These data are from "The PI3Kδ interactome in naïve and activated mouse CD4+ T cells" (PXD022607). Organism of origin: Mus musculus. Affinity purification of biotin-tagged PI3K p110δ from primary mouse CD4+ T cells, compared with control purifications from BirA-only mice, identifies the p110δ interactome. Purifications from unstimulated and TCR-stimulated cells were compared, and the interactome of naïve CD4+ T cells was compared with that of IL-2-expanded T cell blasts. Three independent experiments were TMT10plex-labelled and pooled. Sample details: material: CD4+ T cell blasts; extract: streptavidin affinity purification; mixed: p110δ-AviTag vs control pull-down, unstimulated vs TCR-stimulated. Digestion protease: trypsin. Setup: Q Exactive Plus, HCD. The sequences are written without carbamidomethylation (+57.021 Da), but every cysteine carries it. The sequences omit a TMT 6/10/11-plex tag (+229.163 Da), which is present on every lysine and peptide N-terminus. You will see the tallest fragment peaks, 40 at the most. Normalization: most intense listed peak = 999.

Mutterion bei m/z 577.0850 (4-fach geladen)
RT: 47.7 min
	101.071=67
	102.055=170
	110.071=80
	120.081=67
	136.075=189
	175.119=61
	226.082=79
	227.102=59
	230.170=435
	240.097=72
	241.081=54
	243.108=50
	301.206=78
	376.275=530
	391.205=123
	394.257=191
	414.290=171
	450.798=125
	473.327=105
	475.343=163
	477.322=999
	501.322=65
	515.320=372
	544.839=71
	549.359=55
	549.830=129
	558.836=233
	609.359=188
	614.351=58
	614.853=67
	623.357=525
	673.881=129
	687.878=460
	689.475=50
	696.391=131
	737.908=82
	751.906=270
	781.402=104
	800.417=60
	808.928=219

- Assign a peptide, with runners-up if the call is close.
  - AKEIESEEQNLVTK: 99%

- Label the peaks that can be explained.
    101.071 imm. Q
  102.055 imm. E
  230.170 cleaved tag
  243.108 int. QN
  301.206 b1
  376.275 y1
  394.257 b3 2+
  450.798 b4 2+
  477.322 y2
  515.320 b5 2+
  549.830 b6-H2O 2+
  558.836 b6 2+
  614.351 b7-H2O 2+
  614.853 b7-H2O 2+ 13C
  623.357 b7 2+
  687.878 b8 2+
  689.475 y4
  751.906 b9 2+
  800.417 b10-NH3 2+
  808.928 b10 2+

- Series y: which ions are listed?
  y1, y2 and y4.